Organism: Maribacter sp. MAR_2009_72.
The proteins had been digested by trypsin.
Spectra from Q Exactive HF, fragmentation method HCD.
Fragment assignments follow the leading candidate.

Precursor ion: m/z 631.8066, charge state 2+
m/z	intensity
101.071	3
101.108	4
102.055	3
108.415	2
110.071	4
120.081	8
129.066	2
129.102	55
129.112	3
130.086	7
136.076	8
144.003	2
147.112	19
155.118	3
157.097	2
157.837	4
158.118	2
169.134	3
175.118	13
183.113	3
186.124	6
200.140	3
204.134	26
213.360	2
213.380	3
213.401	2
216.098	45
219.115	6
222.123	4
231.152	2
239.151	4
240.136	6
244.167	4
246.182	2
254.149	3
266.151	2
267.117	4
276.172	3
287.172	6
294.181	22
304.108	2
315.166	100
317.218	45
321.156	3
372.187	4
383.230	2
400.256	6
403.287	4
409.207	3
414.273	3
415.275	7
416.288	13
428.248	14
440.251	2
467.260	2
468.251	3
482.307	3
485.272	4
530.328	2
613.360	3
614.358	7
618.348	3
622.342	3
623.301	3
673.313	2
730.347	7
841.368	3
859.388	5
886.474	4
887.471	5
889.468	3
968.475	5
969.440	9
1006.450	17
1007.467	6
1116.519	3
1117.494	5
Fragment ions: 147.112 -> y1 +K, 294.181 -> y2 +F, 409.207 -> y3 +D, 673.313 -> y5 +TY, 730.347 -> y6 +G, 859.388 -> y7 +E, 1006.450 -> y8 +F, 969.440 -> b8, 1116.519 -> b9 +F, 129.102 -> y1-H2O, 130.086 -> y1-NH3, 276.172 -> y2-H2O, 841.368 -> y7-H2O, 1117.494 -> y9-NH3, 239.151 -> b2-H2O, 240.136 -> b2-NH3, 101.108 -> a1, 623.301 -> precursor-NH3++, 101.071 -> imm(Q), 102.055 -> imm(E), 120.081 -> imm(F), 136.076 -> imm(Y)
Proposed sequence: KQFEGTYDFK (confident)
Modifications: none | Share of listed intensity explained: 32% | Cleavages seen: 7 of 9 | Order not fixed by the main ion series: K1-Q2, T6-Y7